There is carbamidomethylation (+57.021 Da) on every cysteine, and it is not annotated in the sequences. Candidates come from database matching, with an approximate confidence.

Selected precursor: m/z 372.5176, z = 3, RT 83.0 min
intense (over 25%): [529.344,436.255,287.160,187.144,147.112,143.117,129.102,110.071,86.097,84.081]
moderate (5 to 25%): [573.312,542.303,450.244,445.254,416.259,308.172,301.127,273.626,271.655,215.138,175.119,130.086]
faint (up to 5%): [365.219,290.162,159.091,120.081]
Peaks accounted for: 175.119 = y1, 445.254 = y4, 542.303 = y5, 271.655 = y5(2+), 301.127 = b2, 110.071 = imm H, 159.091 = imm W
Top hit: HYSWPGNVR - high, 99%
Chemical formula: C51H70N16O13; Error: +0.1 ppm; Matched intensity: 17%; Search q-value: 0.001; From protein: Alginate biosynthesis transcriptional regulatory protein AlgB (PP_4696, Q88DX2); Protein positions: 362-370; Order not shown by the fragments: H1-Y2, S3-W4, G6-V8

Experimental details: The material is from Pseudomonas putida KT2440. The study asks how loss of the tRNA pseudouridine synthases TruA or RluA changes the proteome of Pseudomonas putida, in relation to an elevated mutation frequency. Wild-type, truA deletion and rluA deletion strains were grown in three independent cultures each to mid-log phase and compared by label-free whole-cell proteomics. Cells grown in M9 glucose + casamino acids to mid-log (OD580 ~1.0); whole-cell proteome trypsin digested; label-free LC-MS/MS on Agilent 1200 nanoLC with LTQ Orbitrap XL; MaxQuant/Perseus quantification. Experimental condition: strain: PaW85 (KT2440 isogenic); material: whole cells; genotype: wild type; medium: M9 glucose + casamino acids; time: mid-log phase. Digestion protease: trypsin. The spectra were recorded on LTQ Orbitrap XL.